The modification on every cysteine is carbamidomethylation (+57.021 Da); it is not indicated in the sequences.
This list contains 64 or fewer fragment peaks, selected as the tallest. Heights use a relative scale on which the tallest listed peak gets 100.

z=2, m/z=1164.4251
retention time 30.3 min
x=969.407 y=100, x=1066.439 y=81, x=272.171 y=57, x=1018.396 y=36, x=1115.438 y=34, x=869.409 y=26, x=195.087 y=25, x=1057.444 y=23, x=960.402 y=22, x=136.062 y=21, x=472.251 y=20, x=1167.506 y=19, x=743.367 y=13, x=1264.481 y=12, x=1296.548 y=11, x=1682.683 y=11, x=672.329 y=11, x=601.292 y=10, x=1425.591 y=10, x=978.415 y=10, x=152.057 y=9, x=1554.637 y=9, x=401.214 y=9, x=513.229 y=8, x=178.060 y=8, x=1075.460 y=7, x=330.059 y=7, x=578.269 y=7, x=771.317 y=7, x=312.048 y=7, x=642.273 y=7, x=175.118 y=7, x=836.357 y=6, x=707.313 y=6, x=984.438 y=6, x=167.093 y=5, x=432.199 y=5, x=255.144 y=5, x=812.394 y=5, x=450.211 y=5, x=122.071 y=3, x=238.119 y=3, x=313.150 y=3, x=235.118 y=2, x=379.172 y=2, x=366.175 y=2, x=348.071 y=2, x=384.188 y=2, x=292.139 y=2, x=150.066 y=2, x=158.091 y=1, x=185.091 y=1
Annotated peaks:
175.118	y1 +R
272.171	y2 +P
401.214	y3 +E
472.251	y4 +A
601.292	y5 +E
672.329	y6 +A
743.367	y7 +A
195.087	b2 +GH
292.139	b3 +P
379.172	b4 +S
450.211	b5 +A
578.269	b7 +GA
707.313	b8 +E
836.357	b9 +E
158.091	y1-NH3
255.144	y2-NH3
384.188	y3-NH3
812.394	y8-H3PO4
869.409	y9-H3PO4
984.438	y10-H3PO4
1018.396	y21-H3PO4^2+
432.199	b5-H2O
167.093	a2
1115.438	precursor-H3PO4^2+
185.091	int PS
235.118	int HP
313.150	int PSAG
513.229	int PSAGAE
Sequence: GHPSAGAEEEGGS(ph)DGS(ph)AAEAEPR (prob. 99%)
Modifications: phosphorylation on S13 and phosphorylation on S16
Monoisotopic mass: 2326.8377 Da
Cleavages seen: 14 of 22
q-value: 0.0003
Protein: Eukaryotic translation initiation factor 3 subunit B (Eif3b, Q8JZQ9)
Observed mass: 2326.836 Da

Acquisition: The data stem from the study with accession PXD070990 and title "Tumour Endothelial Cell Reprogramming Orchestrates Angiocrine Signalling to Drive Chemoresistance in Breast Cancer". The biological source of the sample is Mus musculus. Sample conditions: strain: MMTV-PyMT tumour-derived cancer cells; material: cultured tumour epithelial cells; time: 2 days; extract: phosphopeptides (TiO2 enrichment). The digesting enzyme was trypsin. Measurements were performed with Q Exactive as the instrument.